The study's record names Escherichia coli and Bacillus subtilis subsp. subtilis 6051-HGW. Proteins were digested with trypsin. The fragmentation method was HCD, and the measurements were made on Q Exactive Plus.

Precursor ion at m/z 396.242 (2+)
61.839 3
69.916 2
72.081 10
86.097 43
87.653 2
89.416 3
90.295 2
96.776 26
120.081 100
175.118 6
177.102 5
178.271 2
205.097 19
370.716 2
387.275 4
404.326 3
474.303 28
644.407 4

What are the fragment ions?
175.118 y1, 387.275 y3, 474.303 y4, 644.407 y6, 205.097 b2, 177.102 a2, 72.081 imm. V, 86.097 imm. L/I, 120.081 imm. F

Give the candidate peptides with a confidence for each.
FGLSLVR, secure

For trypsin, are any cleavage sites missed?
It has none.

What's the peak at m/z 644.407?
m/z 644.407 is labelled y6, which refers to the last 6 residues (GLSLVR), charge 1+.

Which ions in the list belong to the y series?
y1, y3, y4 and y6.